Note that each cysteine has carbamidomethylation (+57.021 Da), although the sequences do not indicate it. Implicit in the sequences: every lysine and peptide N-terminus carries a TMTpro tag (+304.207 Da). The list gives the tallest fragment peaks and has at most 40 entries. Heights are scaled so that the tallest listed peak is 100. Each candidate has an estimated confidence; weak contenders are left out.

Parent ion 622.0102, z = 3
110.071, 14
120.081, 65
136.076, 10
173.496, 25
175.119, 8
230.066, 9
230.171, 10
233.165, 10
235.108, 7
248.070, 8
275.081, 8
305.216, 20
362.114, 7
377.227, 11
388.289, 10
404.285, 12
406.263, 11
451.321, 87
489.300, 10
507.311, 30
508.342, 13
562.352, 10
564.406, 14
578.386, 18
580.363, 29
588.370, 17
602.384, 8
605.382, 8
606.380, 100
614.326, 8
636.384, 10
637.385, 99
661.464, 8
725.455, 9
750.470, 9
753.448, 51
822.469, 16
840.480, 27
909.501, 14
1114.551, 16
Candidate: TTVFSCNLGEK, probability 0.99
Molecular formula: C69[13C]14H136N16[15N]4O25S; Calculated mass: 1863.0057 Da; Precursor mass error: +1.6 ppm; Bonds covered: 9 of 10; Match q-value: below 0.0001; Protein's organism: Mus musculus
Explained peaks: b3 at 606.380; y3 at 637.385; y1 at 451.321; immonium F at 120.081; b4 at 753.448; b2 at 507.311; y2 at 580.363; b5 at 840.480; intact tag at 305.216; a3 at 578.386; b3-H2O at 588.370; b5-H2O at 822.469; b7 at 1114.551; b1 at 406.263; y2-H2O at 562.352; b2-H2O at 489.300; a4 at 725.455; y4 at 750.470; internal CN at 275.081; internal SC at 248.070; internal FS at 235.108; internal SCN at 362.114

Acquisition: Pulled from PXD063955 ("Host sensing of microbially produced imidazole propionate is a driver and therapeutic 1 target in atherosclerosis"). Sample origin: Mus musculus. Cells lysed in 2% SDS/TCEP buffer with protease and phosphatase inhibitors, boiled, clarified; protein digested and analysed by LC-MS/MS on an Orbitrap Fusion, likely isobaric-labelled multiplexes with peptide fractions. The sample was digested using trypsin. Spectra from Orbitrap Fusion, fragmentation method HCD.